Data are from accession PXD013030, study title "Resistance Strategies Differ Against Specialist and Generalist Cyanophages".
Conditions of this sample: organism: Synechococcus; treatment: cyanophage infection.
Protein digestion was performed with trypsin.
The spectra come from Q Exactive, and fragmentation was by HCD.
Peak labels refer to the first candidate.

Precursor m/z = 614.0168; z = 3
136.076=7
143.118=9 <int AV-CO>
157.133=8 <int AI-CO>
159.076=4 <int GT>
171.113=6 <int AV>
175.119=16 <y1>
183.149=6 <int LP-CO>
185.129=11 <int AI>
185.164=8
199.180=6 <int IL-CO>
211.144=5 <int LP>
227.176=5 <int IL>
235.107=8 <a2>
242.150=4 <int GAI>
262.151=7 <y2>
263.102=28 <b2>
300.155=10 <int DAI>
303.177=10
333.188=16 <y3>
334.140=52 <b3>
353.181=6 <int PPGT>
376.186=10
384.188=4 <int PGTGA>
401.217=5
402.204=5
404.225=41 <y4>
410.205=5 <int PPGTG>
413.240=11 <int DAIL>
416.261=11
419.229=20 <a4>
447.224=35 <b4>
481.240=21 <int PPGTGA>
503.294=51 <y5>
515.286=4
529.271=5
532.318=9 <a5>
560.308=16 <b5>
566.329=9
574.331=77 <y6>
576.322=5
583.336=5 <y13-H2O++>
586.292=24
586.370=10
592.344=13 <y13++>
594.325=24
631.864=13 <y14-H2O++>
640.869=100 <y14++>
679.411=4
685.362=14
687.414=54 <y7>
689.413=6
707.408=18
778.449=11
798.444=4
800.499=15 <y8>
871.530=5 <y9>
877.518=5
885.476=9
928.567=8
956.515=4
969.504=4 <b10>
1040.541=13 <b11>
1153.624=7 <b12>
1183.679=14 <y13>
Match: FDAILPPGTGAILAVAASR - very high, 99%
Theoretical neutral mass: 1839.0254 Da
Explained intensity: 77%
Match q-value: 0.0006
Neutral mass: 1839.029 Da
Order not shown by the fragments: F1-D2, P7-G10